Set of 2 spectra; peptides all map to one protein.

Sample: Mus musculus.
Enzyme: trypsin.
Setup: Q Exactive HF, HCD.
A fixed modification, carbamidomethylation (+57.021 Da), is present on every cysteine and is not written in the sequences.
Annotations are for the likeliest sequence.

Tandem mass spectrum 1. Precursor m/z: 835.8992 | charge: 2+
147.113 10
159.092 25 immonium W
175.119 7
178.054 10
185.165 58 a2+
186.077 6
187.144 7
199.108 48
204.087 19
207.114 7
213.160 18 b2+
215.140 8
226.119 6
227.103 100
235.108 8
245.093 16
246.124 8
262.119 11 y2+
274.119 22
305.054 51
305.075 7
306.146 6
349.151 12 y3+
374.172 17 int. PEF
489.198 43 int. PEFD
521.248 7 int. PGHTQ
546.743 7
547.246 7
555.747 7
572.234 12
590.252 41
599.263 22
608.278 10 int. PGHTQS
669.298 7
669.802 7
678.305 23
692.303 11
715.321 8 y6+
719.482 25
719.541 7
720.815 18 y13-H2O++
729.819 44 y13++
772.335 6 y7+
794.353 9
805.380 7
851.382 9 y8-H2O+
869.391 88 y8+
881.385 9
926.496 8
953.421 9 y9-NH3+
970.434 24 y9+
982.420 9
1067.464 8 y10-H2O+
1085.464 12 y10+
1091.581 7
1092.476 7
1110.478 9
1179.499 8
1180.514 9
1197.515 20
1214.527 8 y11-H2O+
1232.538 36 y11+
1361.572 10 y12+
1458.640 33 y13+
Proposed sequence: VIPEFDTPGHTQSWG - 99%

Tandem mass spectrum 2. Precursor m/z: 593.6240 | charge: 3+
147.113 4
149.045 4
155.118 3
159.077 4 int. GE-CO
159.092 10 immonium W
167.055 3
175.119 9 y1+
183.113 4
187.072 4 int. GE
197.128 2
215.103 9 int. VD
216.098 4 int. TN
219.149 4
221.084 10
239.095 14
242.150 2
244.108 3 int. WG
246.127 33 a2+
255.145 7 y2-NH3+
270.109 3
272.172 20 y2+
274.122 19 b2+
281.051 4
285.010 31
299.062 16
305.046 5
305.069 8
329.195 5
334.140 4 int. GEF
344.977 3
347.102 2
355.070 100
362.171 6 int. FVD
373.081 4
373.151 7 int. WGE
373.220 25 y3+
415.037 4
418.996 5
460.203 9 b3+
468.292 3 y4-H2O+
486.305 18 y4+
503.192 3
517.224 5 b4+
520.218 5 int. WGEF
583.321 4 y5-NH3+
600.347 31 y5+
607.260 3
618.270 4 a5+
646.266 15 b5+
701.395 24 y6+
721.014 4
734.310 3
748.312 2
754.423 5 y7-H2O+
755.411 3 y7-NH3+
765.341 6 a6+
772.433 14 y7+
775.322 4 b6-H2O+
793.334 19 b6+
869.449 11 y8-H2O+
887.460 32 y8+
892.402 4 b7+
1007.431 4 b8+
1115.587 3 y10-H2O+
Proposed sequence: CLWGEFVDATNLTPR - 99%

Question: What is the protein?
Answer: Beta-hexosaminidase subunit beta (Hexb, P20060).

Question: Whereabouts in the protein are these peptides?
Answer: VIPEFDTPGHTQSWG (264-278), CLWGEFVDATNLTPR (466-480).

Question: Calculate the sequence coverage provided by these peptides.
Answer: 30 of 536 amino acid residues (6%).